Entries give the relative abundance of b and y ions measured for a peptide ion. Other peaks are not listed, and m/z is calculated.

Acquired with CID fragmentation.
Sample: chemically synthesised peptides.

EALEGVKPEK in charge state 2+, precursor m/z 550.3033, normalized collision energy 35
201.087 11 <b2>
300.689 6 <y5^2>
314.171 11 <b3>
373.208 56 <y3>
393.721 6 <y7^2>
443.214 11 <b4>
450.263 67 <y8^2>
485.782 33 <y9^2>
501.303 44 <y4>
599.304 17 <b6>
600.372 17 <y5>
657.393 100 <y6>
786.436 56 <y7>
899.520 22 <y8>
953.494 17 <b9>

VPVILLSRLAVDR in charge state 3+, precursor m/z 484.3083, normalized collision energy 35
197.128 18 <b2>
296.197 5 <b3>
389.214 5 <y3>
409.281 18 <b4>
439.795 14 <b8^2>
460.251 9 <y4>
465.280 18 <y8^2>
496.337 5 <b9^2>
521.822 45 <y9^2>
522.365 41 <b5>
573.336 9 <y5>
578.364 82 <y10^2>
627.898 100 <y11^2>
676.425 55 <y12^2>

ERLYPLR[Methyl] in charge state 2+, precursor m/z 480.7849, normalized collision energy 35
189.135 12 <y1>
286.151 6 <b2>
330.179 1 <b5^2>
399.235 20 <b3>
416.264 100 <y6^2>
562.298 15 <b4>
675.419 18 <y5>
772.435 24 <b6>

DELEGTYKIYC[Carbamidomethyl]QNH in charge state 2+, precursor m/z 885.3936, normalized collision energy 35
270.120 6 <y2>
358.161 9 <b3>
398.178 5 <y3>
468.719 3 <b8^2>
487.203 8 <b4>
525.261 3 <b9^2>
544.225 4 <b5>
558.209 33 <y4>
563.261 6 <y8^2>
606.793 3 <b10^2>
613.785 4 <y9^2>
642.296 49 <y10^2>
645.273 9 <b6>
686.808 4 <b11^2>
706.817 33 <y11^2>
721.272 100 <y5>
750.837 5 <b12^2>
763.359 79 <y12^2>
807.859 22 <b13^2>
808.336 28 <b7>
827.880 97 <y13^2>
834.356 69 <y6>
936.431 9 <b8>
962.451 56 <y7>
1049.515 74 <b9>
1125.515 50 <y8>
1212.578 45 <b10>
1226.562 19 <y9>
1283.584 54 <y10>
1372.609 12 <b11>
1412.626 15 <y11>
1500.667 15 <b12>
1525.710 1 <y12>
1614.710 44 <b13>

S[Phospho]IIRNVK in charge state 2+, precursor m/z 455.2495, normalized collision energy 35
147.113 13 <y1>
246.181 6 <y2>
281.090 6 <b2>
315.208 41 <y5^2>
360.224 20 <y3>
371.750 100 <y6^2>
394.174 6 <b3>
516.325 18 <y4>
550.275 9 <b4>
629.409 26 <y5>
664.318 9 <b5>
763.386 30 <b6>

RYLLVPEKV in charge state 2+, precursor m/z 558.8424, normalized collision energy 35
246.181 9 <y2>
433.256 2 <b3>
436.255 1 <b7^2>
472.277 39 <y4>
500.303 7 <b8^2>
546.340 7 <b4>
571.345 2 <y5>
645.408 100 <b5>
742.461 1 <b6>
871.504 31 <b7>
999.599 2 <b8>

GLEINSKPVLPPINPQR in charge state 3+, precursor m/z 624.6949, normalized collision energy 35
300.155 4 <b3>
362.709 8 <y6^2>
400.230 2 <y3>
411.235 100 <y7^2>
413.239 3 <b4>
467.777 5 <y8^2>
469.769 1 <b9^2>
514.273 3 <y4>
517.311 3 <y9^2>
526.311 9 <b10^2>
527.282 1 <b5>
565.838 11 <y10^2>
574.837 11 <b11^2>
614.314 3 <b6>
673.401 1 <y12^2>
679.906 2 <b13^2>
724.410 13 <y6>
730.423 11 <y13^2>
736.927 1 <b14^2>
742.409 7 <b7>
786.965 8 <y14^2>
821.463 27 <y7>
849.483 2 <b16^2>
851.486 9 <y15^2>
938.531 3 <b9>
1033.615 1 <y9>
1051.615 30 <b10>

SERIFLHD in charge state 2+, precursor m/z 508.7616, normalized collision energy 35
271.104 27 <y2>
373.183 5 <b3>
373.713 2 <b6^2>
384.188 6 <y3>
400.724 12 <y6^2>
442.243 100 <b7^2>
486.267 7 <b4>
531.256 4 <y4>
633.336 14 <b5>
644.340 4 <y5>
746.420 87 <b6>
800.441 2 <y6>

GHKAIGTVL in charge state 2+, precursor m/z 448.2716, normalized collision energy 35
132.102 2 <y1>
195.088 33 <b2>
231.170 17 <y2>
323.183 3 <b3>
332.218 3 <y3>
333.190 5 <b7^2>
351.231 25 <y7^2>
382.724 100 <b8^2>
389.239 8 <y4>
394.220 9 <b4>
419.761 6 <y8^2>
502.324 3 <y5>
507.304 33 <b5>
564.325 12 <b6>
573.361 3 <y6>
665.373 22 <b7>
701.456 48 <y7>
764.441 12 <b8>

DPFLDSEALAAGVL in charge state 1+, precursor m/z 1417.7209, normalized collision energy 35
473.239 2 <b4>
875.378 2 <b8>
988.462 11 <b9>
1059.499 19 <b10>
1130.536 30 <b11>
1187.558 21 <b12>
1286.626 100 <b13>

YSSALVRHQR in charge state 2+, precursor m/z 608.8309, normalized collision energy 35
175.119 19 <y1>
251.103 19 <b2>
303.178 17 <y2>
338.135 6 <b3>
348.207 4 <y5^2>
389.216 4 <b7^2>
404.749 17 <y6^2>
409.172 12 <b4>
440.236 100 <y3>
457.746 6 <b8^2>
483.783 31 <y8^2>
521.775 27 <b9^2>
522.256 27 <b5>
527.299 23 <y9^2>
596.338 15 <y4>
621.324 8 <b6>
695.406 12 <y5>
777.425 63 <b7>
808.490 6 <y6>
879.527 4 <y7>
914.484 31 <b8>
966.559 27 <y8>
1042.543 100 <b9>
1053.591 4 <y9>

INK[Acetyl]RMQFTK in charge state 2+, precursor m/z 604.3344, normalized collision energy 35
228.134 7 <b2>
248.160 29 <y2>
262.147 2 <y4^2>
327.668 2 <y5^2>
343.194 2 <b5^2>
395.229 42 <y3>
398.240 12 <b3>
405.718 3 <y6^2>
407.224 7 <b6^2>
480.758 10 <b7^2>
490.771 23 <y7^2>
523.287 17 <y4>
531.282 22 <b8^2>
547.792 100 <y8^2>
554.341 25 <b4>
654.328 18 <y5>
685.381 22 <b5>
810.429 16 <y6>
813.440 87 <b6>
960.508 95 <b7>
980.535 19 <y7>
1061.556 99 <b8>
1094.578 8 <y8>

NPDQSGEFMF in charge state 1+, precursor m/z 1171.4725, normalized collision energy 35
455.188 3 <b4>
542.221 2 <b5>
717.291 4 <y6>
728.285 22 <b7>
845.350 16 <y7>
875.353 57 <b8>
960.377 4 <y8>
1006.393 100 <b9>
1057.430 53 <y9>